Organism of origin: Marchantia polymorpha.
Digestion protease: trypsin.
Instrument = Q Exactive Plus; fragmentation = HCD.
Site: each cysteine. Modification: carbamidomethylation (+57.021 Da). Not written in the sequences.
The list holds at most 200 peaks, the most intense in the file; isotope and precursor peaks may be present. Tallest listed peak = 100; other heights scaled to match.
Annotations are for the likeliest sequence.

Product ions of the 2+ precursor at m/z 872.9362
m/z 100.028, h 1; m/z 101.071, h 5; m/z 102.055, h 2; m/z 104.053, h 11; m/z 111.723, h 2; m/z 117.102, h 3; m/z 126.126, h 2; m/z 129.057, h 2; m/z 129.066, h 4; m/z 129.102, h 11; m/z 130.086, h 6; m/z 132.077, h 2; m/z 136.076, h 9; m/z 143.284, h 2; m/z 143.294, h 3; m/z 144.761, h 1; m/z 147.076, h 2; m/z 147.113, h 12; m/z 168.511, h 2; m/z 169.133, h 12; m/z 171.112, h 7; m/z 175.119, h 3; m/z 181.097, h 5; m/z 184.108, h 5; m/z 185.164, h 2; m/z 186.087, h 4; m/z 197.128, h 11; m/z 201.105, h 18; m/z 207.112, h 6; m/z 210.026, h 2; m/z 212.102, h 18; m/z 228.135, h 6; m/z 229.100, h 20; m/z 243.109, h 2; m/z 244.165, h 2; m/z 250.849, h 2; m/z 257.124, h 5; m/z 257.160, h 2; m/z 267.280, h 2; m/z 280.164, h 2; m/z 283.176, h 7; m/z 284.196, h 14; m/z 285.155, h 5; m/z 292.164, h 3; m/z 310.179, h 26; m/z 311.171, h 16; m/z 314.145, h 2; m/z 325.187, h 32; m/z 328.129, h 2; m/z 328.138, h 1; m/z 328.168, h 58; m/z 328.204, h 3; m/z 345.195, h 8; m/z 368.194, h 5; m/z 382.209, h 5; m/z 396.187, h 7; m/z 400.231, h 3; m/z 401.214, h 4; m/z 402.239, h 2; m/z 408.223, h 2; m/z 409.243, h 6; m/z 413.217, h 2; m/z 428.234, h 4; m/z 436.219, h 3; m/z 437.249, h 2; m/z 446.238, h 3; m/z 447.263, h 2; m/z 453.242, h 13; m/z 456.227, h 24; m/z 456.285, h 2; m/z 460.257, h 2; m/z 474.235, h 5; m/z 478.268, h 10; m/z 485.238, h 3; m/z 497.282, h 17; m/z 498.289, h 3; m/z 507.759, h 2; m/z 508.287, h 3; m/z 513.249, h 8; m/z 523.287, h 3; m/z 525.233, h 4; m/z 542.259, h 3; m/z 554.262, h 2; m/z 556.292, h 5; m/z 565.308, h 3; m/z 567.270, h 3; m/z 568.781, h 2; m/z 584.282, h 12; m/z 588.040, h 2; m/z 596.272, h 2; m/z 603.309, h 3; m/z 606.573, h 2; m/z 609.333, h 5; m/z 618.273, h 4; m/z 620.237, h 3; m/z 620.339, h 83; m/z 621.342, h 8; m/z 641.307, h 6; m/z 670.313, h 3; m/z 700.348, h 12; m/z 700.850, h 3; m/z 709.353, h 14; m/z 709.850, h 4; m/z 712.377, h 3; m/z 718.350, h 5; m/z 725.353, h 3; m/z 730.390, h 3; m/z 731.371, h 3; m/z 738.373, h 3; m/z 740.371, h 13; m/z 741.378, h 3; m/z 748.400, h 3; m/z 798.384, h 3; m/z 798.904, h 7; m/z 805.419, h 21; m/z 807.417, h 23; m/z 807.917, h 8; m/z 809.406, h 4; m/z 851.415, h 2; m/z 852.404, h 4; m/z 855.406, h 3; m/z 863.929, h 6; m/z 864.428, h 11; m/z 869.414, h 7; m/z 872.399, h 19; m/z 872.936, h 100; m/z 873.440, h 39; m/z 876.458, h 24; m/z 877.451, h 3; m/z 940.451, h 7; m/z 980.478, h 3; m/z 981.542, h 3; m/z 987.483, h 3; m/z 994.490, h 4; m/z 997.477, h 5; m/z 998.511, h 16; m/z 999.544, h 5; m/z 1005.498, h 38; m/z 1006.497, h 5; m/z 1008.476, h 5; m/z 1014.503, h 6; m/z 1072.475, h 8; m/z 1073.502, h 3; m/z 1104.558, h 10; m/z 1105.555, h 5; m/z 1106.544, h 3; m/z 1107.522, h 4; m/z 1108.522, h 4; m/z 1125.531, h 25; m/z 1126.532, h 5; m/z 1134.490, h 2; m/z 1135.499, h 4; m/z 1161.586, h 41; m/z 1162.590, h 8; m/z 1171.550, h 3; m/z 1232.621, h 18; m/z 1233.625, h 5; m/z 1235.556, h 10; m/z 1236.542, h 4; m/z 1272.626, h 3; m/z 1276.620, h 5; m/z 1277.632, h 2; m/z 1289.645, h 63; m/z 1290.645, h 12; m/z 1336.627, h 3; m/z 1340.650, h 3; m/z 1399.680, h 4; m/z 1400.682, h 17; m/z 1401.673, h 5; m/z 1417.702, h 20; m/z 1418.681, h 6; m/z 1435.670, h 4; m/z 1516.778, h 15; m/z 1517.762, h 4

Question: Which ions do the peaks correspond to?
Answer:
| m/z | ion |
|---|---|
| 101.071 | imm Q |
| 102.055 | imm E |
| 104.053 | imm M |
| 129.066 | int(GA) |
| 129.102 | y1-H2O |
| 130.086 | y1-NH3 |
| 136.076 | imm Y |
| 147.113 | y1 |
| 169.133 | int(PV-CO) |
| 184.108 | int(PN-CO) |
| 186.087 | int(QG) |
| 197.128 | int(PV) |
| 201.105 | a2 |
| 212.102 | int(PN) |
| 228.135 | int(VQ) |
| 229.100 | b2 |
| 257.124 | int(QGA) |
| 285.155 | int(VQG) |
| 292.164 | y2-H2O |
| 310.179 | y2 |
| 311.171 | int(PNV) |
| 314.145 | int(QGAG) |
| 325.187 | int(PVQ) |
| 328.168 | b3 |
| 382.209 | int(PVQG) |
| 409.243 | y3 |
| 428.234 | a4 |
| 453.242 | int(PVQGA) |
| 456.227 | b4 |
| 474.235 | int(PNVY) |
| 513.249 | b5 |
| 523.287 | y4 |
| 556.292 | a6 |
| 584.282 | b6 |
| 603.309 | y5-NH3 |
| 620.339 | y5 |
| 621.342 | y5 M+1 |
| 641.307 | b7 |
| 700.348 | y14-H2O^2+ |
| 700.850 | y14-H2O^2+ M+1 |
| 709.353 | y14^2+ |
| 709.850 | y14^2+ M+1 |
| 712.377 | a8 |
| 731.371 | y6-NH3 |
| 740.371 | b8 |
| 741.378 | b8 M+1 |
| 748.400 | y6 |
| 798.904 | y16-NH3^2+ |
| 805.419 | y7 |
| 807.417 | y16^2+ |
| 807.917 | y16^2+ M+1 |
| 851.415 | b9-H2O |
| 863.929 | prec-H2O^2+ |
| 864.428 | prec-NH3^2+ |
| 869.414 | b9 |
| 872.936 | prec^2+ |
| 873.440 | prec^2+ M+1 |
| 876.458 | y8 |
| 940.451 | b10 |
| 987.483 | y9-H2O |
| 997.477 | b11 |
| 1005.498 | y9 |
| 1006.497 | y9 M+1 |
| 1104.558 | y10 |
| 1105.555 | y10 M+1 |
| 1107.522 | b12-H2O |
| 1108.522 | b12-H2O M+1 |
| 1125.531 | b12 |
| 1126.532 | b12 M+1 |
| 1161.586 | y11 |
| 1162.590 | y11 M+1 |
| 1232.621 | y12 |
| 1233.625 | y12 M+1 |
| 1272.626 | y13-NH3 |
| 1289.645 | y13 |
| 1290.645 | y13 M+1 |
| 1336.627 | b14 |
| 1399.680 | y14-H2O |
| 1400.682 | y14-NH3 |
| 1417.702 | y14 |
| 1418.681 | b15-NH3 |
| 1516.778 | y15 |

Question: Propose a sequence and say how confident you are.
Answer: MPVQGAGVEAGQPNVYK
Est. probability: 99%

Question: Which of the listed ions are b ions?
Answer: b2, b3, b4, b5, b6, b7, b8, b9, b10, b11, b12 and b14.

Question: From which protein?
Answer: Uncharacterized protein (AXG93_1864s1440, A0A176WRV2), residues 509 to 525 (other genes whose proteins hold it: 1).